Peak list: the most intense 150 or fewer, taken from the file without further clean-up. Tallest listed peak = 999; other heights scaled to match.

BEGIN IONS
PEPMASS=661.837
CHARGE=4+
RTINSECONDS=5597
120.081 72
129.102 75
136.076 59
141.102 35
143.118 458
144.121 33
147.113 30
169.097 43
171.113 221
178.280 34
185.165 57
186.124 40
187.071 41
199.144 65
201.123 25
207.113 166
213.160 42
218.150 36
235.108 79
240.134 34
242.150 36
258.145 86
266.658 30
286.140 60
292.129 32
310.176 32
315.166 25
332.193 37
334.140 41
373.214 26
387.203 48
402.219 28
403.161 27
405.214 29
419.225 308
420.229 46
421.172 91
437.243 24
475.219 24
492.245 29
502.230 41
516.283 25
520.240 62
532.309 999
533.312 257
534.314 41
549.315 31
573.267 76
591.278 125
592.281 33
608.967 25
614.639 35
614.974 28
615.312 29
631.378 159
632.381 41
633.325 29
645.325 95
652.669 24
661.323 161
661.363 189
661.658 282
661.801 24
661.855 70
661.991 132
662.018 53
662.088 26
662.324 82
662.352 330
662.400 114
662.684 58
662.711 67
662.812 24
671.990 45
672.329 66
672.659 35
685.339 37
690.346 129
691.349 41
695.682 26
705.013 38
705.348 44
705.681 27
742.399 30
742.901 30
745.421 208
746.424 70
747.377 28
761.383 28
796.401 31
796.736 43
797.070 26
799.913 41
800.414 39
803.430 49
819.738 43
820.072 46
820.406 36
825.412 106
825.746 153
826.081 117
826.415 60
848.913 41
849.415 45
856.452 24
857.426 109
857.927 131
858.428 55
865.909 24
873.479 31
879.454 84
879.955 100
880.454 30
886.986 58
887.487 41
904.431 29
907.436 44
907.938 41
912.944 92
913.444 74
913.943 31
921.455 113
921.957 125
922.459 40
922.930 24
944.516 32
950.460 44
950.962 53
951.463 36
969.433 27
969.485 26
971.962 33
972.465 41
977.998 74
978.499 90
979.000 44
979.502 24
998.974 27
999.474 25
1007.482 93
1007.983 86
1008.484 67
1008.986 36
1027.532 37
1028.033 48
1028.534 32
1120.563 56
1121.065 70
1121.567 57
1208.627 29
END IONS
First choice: AVSFGEVLQDDFKTYAQNVISNAK
Match confidence: firm, 99%
Other candidates: none
Bonds covered: 19 of 23; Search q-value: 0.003; Source protein: Serine hydroxymethyltransferase (glyA, P39148); Precursor neutral mass: 2643.319 Da
Assigned peaks:
y1: 147.113
y2: 218.150
y3: 332.193
y4: 419.225
y5: 532.309
y5^2: 266.658
y6: 631.378
y7: 745.421
y7^2: 373.214
y8: 873.479
y8^2: 437.243
y9: 944.516
y11: 1208.627
y13^2: 742.399
y14^2: 799.913
y15^2: 857.426
y16^2: 921.455
y16^3: 614.639
y17^2: 977.998
y18^2: 1027.532
y20^2: 1120.563
y20^3: 747.377
y21^3: 796.401
y22^3: 825.412
b2: 171.113
b3: 258.145
b4: 405.214
b6: 591.278
b7: 690.346
b8: 803.430
b17^2: 950.460
b18^2: 1007.482
y1-H2O: 129.102
y2-NH3: 201.123
y3-NH3: 315.166
y8-NH3: 856.452
y15-NH3^2: 848.913
y16-NH3^2: 912.944
y17-NH3^2: 969.485
b3-H2O: 240.134
b4-H2O: 387.203
b6-H2O: 573.267
b7-H2O: 672.329
b18-NH3^2: 998.974
a2: 143.118
a7: 662.352
internal VL-CO: 185.165
internal GE: 187.071
internal SF-CO: 207.113
internal VL: 213.160
internal SF: 235.108
internal LQ: 242.150
internal GEV: 286.140
internal SFG: 292.129
internal FGE: 334.140
internal SFGE: 421.172
internal DFKT: 492.245
F immonium: 120.081
Y immonium: 136.076
a2 isotope: 144.121
y4 isotope: 420.229
y5 isotope: 533.312
y5 2nd isotope: 534.314
b6 isotope: 592.281
y16^3 isotope: 614.974
y16^3 2nd isotope: 615.312
y6 isotope: 632.381
b7 isotope: 691.349
y13^2 isotope: 742.901
y7 isotope: 746.424
y21^3 isotope: 796.736
y21^3 2nd isotope: 797.070
y14^2 isotope: 800.414
y22^3 isotope: 825.746
y22^3 2nd isotope: 826.081
y22^3 3rd isotope: 826.415
y15-NH3^2 isotope: 849.415
y15^2 isotope: 857.927
y15^2 2nd isotope: 858.428
y16-NH3^2 isotope: 913.444
y16-NH3^2 2nd isotope: 913.943
y16^2 isotope: 921.957
y16^2 2nd isotope: 922.459
b17^2 isotope: 950.962
b17^2 2nd isotope: 951.463
y17^2 isotope: 978.499
y17^2 2nd isotope: 979.000
y17^2 3rd isotope: 979.502
b18-NH3^2 isotope: 999.474
b18^2 isotope: 1007.983
b18^2 2nd isotope: 1008.484
b18^2 3rd isotope: 1008.986
y18^2 isotope: 1028.033
y18^2 2nd isotope: 1028.534
y20^2 isotope: 1121.065
y20^2 2nd isotope: 1121.567

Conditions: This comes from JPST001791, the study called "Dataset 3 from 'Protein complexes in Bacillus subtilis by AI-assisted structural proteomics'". Sampled organism(s): Bacillus subtilis subsp. subtilis str. 168. Cells crosslinked in suspension with DSSO, lysed; soluble proteome fractionated by protein SEC into pools; tryptic digestion; crosslinked peptides enriched by SCX and separated by peptide SEC; Orbitrap Fusion Lumos or Q Exactive HF LC-MS/MS. Experimental condition: strain: 168; material: cells, soluble proteome; treatment: in-cell crosslinking with DSSO; extract: crosslinked peptides enriched by cation exchange and size exclusion chromatography. Proteolytic enzyme: trypsin. MS/MS acquired on Orbitrap Fusion Lumos.